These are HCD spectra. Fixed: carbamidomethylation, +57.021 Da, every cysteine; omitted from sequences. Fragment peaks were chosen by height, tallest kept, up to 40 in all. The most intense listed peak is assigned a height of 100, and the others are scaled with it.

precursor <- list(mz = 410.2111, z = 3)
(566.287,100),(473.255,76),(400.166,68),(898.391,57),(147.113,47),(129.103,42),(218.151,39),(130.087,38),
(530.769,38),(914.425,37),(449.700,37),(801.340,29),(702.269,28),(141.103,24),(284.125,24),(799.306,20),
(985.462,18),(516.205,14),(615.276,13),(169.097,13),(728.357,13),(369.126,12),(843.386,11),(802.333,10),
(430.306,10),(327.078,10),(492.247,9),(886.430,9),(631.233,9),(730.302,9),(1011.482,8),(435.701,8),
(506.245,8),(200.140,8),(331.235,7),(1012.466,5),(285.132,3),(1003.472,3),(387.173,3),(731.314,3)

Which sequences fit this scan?
PADERDDVLAK 99%

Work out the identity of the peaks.
147.113 (y_1+) | 218.151 (y_2+) | 331.235 (y_3+) | 430.306 (y_4+) | 473.255 (y_8++) | 530.769 (y_9++) | 566.287 (y_10++) | 169.097 (b_2+) | 284.125 (b_3+) | 400.166 (b_7++) | 898.391 (b_8+) | 449.700 (b_8++) | 1011.482 (b_9+) | 506.245 (b_9++) | 129.103 (y_1-H2O+) | 130.087 (y_1-NH3+) | 200.140 (y_2-H2O+) | 141.103 (a_2+) | 516.205 (int(DERD))

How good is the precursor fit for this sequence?
Using the theoretical m/z of 410.2105, one obtains an error of +1.6 ppm.